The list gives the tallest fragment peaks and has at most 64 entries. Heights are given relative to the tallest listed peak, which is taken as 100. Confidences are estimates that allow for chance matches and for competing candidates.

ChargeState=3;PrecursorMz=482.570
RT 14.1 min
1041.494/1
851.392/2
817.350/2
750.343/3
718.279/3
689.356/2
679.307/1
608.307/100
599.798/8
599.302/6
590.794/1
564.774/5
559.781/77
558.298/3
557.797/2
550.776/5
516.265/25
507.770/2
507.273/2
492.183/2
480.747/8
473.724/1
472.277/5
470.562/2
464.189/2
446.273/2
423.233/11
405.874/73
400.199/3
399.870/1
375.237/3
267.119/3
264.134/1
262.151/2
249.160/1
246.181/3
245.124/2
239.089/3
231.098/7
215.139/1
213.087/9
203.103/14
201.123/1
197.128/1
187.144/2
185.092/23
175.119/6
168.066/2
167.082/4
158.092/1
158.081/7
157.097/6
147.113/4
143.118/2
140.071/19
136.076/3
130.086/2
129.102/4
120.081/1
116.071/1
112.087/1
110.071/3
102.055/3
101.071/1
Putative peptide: ETPSADRENALSR
Estimated confidence: 0.99
Share of listed intensity explained: 78%
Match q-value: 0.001
Observed mass: 1444.688 Da
Order not fixed by the main ion series: E1-T2, E8-N9
Fragment assignments: [(102.055, "a1"), (112.087, "imm R-NH3"), (157.097, "internal PS-CO"), (158.092, "y1-NH3"), (167.082, "internal PS-H2O"), (175.119, "y1"), (185.092, "internal PS"), (201.123, "internal LS"), (203.103, "a2"), (213.087, "b2-H2O"), (231.098, "b2"), (245.124, "y2-NH3"), (262.151, "y2"), (375.237, "y3"), (405.874, "y11^3"), (423.233, "y7^2"), (446.273, "y4"), (480.747, "y8^2"), (516.265, "y9^2"), (550.776, "y10-H2O^2"), (559.781, "y10^2"), (599.302, "y11-H2O^2"), (599.798, "y11-NH3^2"), (608.307, "y11^2"), (689.356, "y6")]

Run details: Protease for the digest: trypsin. Acquisition: HCD on Orbitrap Exploris 480.